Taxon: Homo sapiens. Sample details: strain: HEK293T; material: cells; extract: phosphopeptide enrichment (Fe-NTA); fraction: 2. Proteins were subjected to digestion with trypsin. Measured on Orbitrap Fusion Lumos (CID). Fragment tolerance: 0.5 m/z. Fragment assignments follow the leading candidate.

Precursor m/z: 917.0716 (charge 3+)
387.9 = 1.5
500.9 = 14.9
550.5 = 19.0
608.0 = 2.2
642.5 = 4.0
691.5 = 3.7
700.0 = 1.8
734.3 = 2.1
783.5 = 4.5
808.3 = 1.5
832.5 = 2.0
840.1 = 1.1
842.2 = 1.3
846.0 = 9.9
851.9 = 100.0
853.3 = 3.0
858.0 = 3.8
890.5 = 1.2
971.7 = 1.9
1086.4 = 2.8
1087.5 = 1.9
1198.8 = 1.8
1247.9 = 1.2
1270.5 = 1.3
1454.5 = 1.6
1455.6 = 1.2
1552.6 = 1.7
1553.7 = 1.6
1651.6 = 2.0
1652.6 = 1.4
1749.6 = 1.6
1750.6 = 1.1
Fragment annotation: y6++ at 500.9; y7++ at 550.5; y8++ at 608.0; y9++ at 691.5; y11++ at 832.5; b5 at 808.3; b7 at 1086.4; b12 at 1749.6; y9-H3PO4++ at 642.5; y11-H3PO4++ at 783.5; b9-H3PO4 at 1270.5; b11-H3PO4 at 1552.6; b12-H3PO4 at 1651.6; b7 13C at 1087.5; b11-H3PO4 13C at 1553.7; b12-H3PO4 13C at 1652.6; b12 13C at 1750.6
Sequences that fit: {"(tmt)-SAYQEYDS(ph)DS(ph)DVPEELK(tmt)R": "firm"}
Chemical formula: C106[13C]8H177N25[15N]2O47P2 | Calculated monoisotopic mass: 2748.1974 Da | Mass error: -1.6 ppm | Explained intensity: 34% | Bond coverage: 6 of 17 | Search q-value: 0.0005 | Species: Homo sapiens | Observed mass: 2748.193 Da | Order not shown by the fragments: S1-E5, Y6-D7, S8-D9, P13-R18